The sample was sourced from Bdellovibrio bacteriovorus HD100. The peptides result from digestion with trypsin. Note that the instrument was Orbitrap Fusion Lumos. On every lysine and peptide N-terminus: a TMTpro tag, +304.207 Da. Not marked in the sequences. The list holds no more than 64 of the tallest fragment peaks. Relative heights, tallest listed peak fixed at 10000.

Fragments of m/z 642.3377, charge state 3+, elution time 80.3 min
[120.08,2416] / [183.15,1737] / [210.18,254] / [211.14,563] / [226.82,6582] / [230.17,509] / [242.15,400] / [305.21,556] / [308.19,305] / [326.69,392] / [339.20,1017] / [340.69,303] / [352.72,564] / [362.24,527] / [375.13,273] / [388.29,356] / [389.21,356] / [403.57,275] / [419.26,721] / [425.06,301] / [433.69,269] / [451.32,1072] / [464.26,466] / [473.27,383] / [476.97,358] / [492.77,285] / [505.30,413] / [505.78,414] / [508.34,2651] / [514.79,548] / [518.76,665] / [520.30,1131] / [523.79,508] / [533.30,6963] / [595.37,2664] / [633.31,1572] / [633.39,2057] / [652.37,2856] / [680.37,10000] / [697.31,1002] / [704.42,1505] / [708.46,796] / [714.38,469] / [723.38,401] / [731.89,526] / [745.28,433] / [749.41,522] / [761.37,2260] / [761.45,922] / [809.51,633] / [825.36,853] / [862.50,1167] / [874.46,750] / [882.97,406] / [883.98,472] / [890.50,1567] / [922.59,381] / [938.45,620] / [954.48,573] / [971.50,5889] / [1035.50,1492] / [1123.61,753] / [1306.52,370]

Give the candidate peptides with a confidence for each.
GGNFPLPLQFNNM[Oxidation]R
Assignment confidence: very strong

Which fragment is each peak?
immonium F = 120.08 | cleaved tag = 305.21 | internal PLQ = 339.20 | b1 = 362.24 | b2 = 419.26 | a3 = 505.30 | b3 = 533.30 | y5-CH4SO = 633.31 | a4 = 652.37 | b4 = 680.37 | y5 = 697.31 | y6-CH4SO = 761.37 | y6 = 825.36 | a6 = 862.50 | y7-CH4SO = 874.46 | b6 = 890.50 | y7 = 938.45 | y8-CH4SO = 971.50 | y8 = 1035.50
Probable second peptide in the scan: GGTLAGTTTLNNGAILTLSGK, 4+, precursor 642.88. Ions: y1 = 451.32 | y2 = 508.34 | b3 = 520.30 | y3 = 595.37 | b4 = 633.39 | b5 = 704.42 | y4 = 708.46 | b6 = 761.45 | y5 = 809.51 | y6 = 922.59